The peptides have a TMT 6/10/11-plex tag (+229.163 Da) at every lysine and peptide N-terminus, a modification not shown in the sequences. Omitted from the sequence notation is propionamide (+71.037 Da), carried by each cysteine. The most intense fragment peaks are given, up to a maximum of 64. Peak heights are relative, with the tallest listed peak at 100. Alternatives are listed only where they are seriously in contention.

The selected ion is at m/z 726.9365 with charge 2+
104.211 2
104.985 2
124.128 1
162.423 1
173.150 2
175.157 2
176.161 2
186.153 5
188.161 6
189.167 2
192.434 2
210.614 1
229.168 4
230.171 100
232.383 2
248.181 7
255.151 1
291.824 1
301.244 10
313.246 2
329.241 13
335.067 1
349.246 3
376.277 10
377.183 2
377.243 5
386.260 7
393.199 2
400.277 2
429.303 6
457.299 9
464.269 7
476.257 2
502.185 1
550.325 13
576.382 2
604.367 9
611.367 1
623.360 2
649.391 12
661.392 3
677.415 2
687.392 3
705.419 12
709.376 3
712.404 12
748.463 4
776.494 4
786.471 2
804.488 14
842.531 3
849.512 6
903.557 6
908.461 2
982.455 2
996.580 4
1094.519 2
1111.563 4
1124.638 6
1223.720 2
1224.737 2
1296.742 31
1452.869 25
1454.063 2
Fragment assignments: intact tag = 230.171, a1 = 301.244, b1 = 329.241, y1 = 376.277, int. GAFT = 377.183, b2 = 386.260, a3 = 429.303, b3 = 457.299, y2 = 550.325, b4 = 604.367, y3 = 649.391, b5 = 705.419, y4 = 748.463, a6 = 776.494, b6-H2O = 786.471, b6 = 804.488, y5 = 849.512, b7 = 903.557, y6 = 996.580, y8 = 1124.638, prec = 1452.869
Sequence: VGAFTVVCK (prob. 99%)
Elemental formula: C61[13C]8H115N13[15N]2O16S | Monoisotopic mass: 1451.8576 Da | Precursor error: +0.6 ppm | Explained intensity: 65% | Backbone bonds with an ion: 8 of 8 | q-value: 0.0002 | From protein: Aspartate aminotransferase, mitochondrial (Got2, P05202) | Taxon: Mus musculus | Observed mass: 1451.858 Da | Order not fixed by the main ion series: none

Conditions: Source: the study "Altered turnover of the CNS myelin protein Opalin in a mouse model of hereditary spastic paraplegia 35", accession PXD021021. organism=Mus musculus. Myelin purified from brain by sucrose gradient; acetone precipitation, DTT reduction, acrylamide alkylation, trypsin digestion, TMTsixplex labelling, OFFGEL fractionation (12 fractions), StageTip desalting; Easy-nLC C18 60 min gradient, Orbitrap Velos HCD top10. Digestion was done with trypsin. Run on LTQ Orbitrap Velos. Multiply charged fragments may be listed at their singly charged m/z, since the data were charge-deconvoluted.